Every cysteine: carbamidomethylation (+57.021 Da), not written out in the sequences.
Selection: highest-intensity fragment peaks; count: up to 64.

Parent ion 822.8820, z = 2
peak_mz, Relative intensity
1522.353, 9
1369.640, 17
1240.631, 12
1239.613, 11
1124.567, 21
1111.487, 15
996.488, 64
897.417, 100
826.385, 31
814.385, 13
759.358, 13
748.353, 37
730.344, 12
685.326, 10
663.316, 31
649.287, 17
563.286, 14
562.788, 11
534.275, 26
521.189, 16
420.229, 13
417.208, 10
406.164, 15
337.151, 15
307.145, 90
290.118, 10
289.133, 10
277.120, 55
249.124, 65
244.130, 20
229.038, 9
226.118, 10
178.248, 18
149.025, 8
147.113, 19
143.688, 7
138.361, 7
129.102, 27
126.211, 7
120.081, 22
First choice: FEEDKVAYENLCK
Estimated probability: 99%
Alternative assignments: nothing close
PTMs: only the fixed ones | Calculated mass: 1643.7501 Da | Precursor error: -0.4 ppm | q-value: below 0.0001 | Precursor neutral mass: 1643.749 Da | Order not fixed by the main ion series: F1-E2
Peak labels:
| m/z | ion |
|---|---|
| 897.417 | y7+ |
| 307.145 | y2+ |
| 249.124 | a2+ |
| 996.488 | y8+ |
| 277.120 | b2+ |
| 748.353 | b6+ |
| 826.385 | y6+ |
| 663.316 | y5+ |
| 129.102 | y1-H2O+ |
| 534.275 | y4+ |
| 120.081 | imm F |
| 1124.567 | y9+ |
| 244.130 | DK internal |
| 147.113 | y1+ |
| 649.287 | b5+ |
| 521.189 | b4+ |
| 406.164 | b3+ |
| 1111.487 | b9+ |
| 563.286 | y9++ isotope |
| 420.229 | y3+ |
| 814.385 | precursor-NH3++ |
| 730.344 | b6-H2O+ |
| 562.788 | y9++ |
| 1239.613 | y10+ |
| 290.118 | y2-NH3+ |
| 289.133 | y2-H2O+ |

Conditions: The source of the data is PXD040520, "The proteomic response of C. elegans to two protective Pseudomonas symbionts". In terms of species, the sample is from Caenorhabditis elegans. Conditions of this sample: material: whole body; genotype: wild type; treatment: Escherichia coli OP50 (control); time: 12 h post L4 (young adult); medium: peptone-free medium plates. Digestion was done with trypsin. Recorded with HCD fragmentation (instrument: Orbitrap Fusion Lumos).